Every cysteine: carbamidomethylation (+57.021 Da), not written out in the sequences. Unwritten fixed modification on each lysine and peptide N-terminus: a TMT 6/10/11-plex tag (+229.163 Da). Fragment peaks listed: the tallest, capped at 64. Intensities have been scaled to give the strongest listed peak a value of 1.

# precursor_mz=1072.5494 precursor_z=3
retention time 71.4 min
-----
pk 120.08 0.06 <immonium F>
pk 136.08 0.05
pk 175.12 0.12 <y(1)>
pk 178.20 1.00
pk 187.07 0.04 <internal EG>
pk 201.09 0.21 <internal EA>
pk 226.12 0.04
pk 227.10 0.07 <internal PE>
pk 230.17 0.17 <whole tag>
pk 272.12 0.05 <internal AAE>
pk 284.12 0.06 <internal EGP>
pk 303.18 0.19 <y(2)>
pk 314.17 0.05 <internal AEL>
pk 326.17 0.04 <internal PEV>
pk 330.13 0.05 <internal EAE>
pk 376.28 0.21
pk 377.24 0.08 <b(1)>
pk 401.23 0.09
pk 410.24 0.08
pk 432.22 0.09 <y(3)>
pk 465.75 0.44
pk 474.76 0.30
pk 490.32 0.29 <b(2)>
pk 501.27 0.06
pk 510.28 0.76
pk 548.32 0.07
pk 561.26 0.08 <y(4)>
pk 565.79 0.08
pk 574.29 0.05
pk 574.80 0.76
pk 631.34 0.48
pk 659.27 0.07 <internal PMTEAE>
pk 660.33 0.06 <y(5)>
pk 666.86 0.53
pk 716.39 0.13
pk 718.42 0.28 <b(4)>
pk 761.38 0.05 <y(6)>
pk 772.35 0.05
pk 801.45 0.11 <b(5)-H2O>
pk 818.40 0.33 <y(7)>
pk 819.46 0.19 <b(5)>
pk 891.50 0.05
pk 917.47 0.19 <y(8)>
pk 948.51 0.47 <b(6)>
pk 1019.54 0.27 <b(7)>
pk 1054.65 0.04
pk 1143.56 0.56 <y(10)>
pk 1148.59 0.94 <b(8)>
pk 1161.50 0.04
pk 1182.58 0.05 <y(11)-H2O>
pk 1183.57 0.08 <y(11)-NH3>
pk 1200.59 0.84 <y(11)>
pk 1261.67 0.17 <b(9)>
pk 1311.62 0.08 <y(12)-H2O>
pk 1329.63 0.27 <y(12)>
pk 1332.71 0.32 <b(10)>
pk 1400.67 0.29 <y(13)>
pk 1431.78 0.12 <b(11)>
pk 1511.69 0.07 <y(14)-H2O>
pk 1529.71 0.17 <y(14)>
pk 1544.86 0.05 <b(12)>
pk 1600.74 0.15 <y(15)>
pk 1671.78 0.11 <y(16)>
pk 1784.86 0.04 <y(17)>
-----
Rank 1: FLPMTEAELAVLAAEAEGPEVGTVEEQR
Estimated confidence: secure, 99%
Modified residues: only the fixed ones | Share of listed intensity explained: 60% | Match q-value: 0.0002 | Taxon: Mus musculus | Order taken from the database: P3-M4, P19-E20

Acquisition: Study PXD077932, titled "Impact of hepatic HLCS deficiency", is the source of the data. The sample was sourced from Mus musculus. Sample details: run type: fraction series; material: liver; genotype: Hlcs floxed; time: 24 h fasted; tmt mix: eGFP-injected control and iCre-injected Hlcs liver knockout; fraction: 1. Digestion was done with trypsin. Recorded with HCD fragmentation (instrument: Orbitrap Fusion Lumos).